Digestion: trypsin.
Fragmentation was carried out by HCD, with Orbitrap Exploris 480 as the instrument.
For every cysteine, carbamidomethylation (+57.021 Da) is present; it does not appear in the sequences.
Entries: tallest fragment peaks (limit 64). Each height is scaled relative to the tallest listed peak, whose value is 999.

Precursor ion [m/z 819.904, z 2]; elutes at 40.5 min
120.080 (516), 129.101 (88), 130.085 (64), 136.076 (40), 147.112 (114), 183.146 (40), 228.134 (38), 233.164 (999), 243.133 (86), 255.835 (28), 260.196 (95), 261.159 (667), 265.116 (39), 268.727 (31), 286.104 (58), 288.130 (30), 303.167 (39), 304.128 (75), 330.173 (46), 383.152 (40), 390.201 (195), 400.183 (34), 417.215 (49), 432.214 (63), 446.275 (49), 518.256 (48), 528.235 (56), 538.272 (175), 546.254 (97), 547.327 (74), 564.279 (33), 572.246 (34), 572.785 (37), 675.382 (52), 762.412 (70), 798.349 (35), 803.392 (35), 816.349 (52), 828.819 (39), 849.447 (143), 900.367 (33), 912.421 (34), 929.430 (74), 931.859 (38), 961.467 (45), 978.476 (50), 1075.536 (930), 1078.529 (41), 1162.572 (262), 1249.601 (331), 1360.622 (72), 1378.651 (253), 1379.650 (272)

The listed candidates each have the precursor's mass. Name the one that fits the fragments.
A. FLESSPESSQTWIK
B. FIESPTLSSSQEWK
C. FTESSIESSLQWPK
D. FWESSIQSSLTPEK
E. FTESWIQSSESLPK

A fits best. Series b and y, matched ions: 15 for A, 6 for B, 1 for C, 1 for D and 1 for E.

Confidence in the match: secure
Peak identities: 120.08 -> immonium F | 129.10 -> y1-H2O | 130.09 -> y1-NH3 | 147.11 -> y1 | 233.16 -> a2 | 243.13 -> internal LE | 260.20 -> y2 | 261.16 -> b2 | 390.20 -> b3 | 446.28 -> y3 | 538.27 -> y9^2 | 546.25 -> b5-H2O | 547.33 -> y4 | 572.79 -> y10-H2O^2 | 675.38 -> y5 | 762.41 -> y6 | 849.45 -> y7 | 961.47 -> y8-NH3 | 978.48 -> y8 | 1075.54 -> y9 | 1162.57 -> y10 | 1249.60 -> y11 | 1360.62 -> y12-H2O | 1378.65 -> y12 | 1379.65 -> y12 M+1